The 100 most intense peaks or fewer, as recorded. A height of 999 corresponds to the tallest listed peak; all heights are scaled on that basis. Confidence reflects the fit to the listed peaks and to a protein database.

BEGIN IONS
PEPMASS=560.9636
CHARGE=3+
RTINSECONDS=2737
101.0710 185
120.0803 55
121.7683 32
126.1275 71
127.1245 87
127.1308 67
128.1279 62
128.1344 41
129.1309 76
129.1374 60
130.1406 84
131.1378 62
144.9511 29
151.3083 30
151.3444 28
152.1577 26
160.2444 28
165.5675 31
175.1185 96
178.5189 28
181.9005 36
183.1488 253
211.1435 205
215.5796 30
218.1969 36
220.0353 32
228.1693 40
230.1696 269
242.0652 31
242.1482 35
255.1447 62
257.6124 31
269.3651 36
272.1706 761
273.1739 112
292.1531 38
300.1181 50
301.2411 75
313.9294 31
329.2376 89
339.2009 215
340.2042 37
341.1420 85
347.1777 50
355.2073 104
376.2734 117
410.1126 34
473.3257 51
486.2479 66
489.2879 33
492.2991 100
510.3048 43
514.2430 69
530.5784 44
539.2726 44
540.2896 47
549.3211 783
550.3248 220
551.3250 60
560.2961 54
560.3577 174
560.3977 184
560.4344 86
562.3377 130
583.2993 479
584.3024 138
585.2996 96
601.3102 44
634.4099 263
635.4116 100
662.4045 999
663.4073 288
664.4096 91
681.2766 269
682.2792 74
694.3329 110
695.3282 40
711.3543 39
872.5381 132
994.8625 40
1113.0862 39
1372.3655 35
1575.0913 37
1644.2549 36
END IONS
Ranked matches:
  (+229.16)-VYGIPLQPMT(+79.97)PR, probability 0.99
Modifications: a TMT 6/10/11-plex tag on the N-terminus and phosphorylation on T10 | Molecular formula: C71[13C]4H123N17[15N]O21PS | Explained intensity: 77% | Cleavages seen: 8 of 11 | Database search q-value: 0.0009 | From protein: Cyclin-dependent kinase 10 (cdk10, F1QKU6) | Organism: Danio rerio | Neutral mass: 1679.869 Da | Order not fixed by the main ion series: P5-L6, P8-T10
Labelled peaks: 101.07 = immonium Q; 126.13 = tag reporter; 127.12 = tag reporter; 127.13 = tag reporter; 128.13 = tag reporter; 128.13 = tag reporter; 129.13 = tag reporter; 129.14 = tag reporter; 130.14 = tag reporter; 131.14 = tag reporter; 175.12 = y1; 183.15 = IP-CO internal; 211.14 = IP internal; 230.17 = whole tag; 242.15 = LQ internal; 255.14 = y2-NH3; 272.17 = y2; 273.17 = y2 isotope; 292.15 = y5-H3PO4^2; 301.24 = a1; 329.24 = b1; 339.20 = PLQ internal; 340.20 = PLQ internal isotope; 341.14 = y5^2; 355.21 = y3-H3PO4; 410.11 = PMT(+79.97) internal; 486.25 = y4-H3PO4; 492.30 = b2; 549.32 = b3; 550.32 = b3 isotope; 551.33 = b3 2nd isotope; 583.30 = y5-H3PO4; 584.30 = y5-H3PO4 isotope; 634.41 = a4; 635.41 = a4 isotope; 662.40 = b4; 663.41 = b4 isotope; 664.41 = b4 2nd isotope; 681.28 = y5; 682.28 = y5 isotope; 711.35 = y6-H3PO4; 872.54 = b6

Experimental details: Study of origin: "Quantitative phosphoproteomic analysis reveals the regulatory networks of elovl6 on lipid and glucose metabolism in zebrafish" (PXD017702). Source species: Danio rerio. Conditions of this sample: material: liver; extract: IMAC phosphopeptide enrichment; tmt mix: wild type and elovl6 knockout livers. Protease: trypsin. Recorded with HCD fragmentation (instrument: Q Exactive Plus).